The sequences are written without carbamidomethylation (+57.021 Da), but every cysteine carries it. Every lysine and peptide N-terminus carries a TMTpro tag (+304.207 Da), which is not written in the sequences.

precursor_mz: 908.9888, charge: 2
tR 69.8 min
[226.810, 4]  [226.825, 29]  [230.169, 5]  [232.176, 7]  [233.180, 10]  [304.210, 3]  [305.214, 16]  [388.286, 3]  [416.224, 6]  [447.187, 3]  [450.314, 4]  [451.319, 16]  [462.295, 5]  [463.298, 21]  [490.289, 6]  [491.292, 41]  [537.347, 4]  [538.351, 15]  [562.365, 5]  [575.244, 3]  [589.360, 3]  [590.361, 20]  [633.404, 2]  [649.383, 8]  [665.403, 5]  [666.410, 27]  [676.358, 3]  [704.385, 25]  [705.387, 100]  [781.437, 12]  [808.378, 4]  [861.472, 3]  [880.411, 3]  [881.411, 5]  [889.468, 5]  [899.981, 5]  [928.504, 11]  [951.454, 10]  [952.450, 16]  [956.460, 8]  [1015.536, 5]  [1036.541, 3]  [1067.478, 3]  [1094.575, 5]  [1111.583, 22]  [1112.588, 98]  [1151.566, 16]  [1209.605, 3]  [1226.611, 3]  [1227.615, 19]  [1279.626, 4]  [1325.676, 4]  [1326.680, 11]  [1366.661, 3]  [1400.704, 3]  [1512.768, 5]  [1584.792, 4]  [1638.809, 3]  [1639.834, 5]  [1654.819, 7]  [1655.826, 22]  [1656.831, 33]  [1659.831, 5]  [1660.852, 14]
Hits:
1. WVDPSFDQSK (prob. 0.99)
Modified residues: only the fixed ones
Elemental formula: C71[13C]14H127N15[15N]4O24
Monoisotopic mass: 1815.9652 Da
Mass error: -1.2 ppm
Explained intensity: 62%
Precursor neutral mass: 1815.963 Da
Order not shown by the fragments: none
Fragment matches: 305.214 is cleaved tag; 447.187 is int. DPSF; 451.319 is y1; 463.298 is a1; 491.292 is b1; 538.351 is y2; 562.365 is a2; 575.244 is int. PSFDQ; 590.361 is b2; 649.383 is y3-17; 666.410 is y3; 705.387 is b3; 781.437 is y4; 861.472 is a5; 889.468 is b5; 899.981 is prec-18(2+); 928.504 is y5; 1015.536 is y6; 1036.541 is b6; 1094.575 is y7-18; 1112.588 is y7; 1151.566 is b7; 1209.605 is y8-18; 1227.615 is y8; 1279.626 is b8; 1326.680 is y9; 1366.661 is b9

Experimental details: Enzymatic digestion was performed using trypsin. For these measurements the instrument was Orbitrap Fusion Lumos.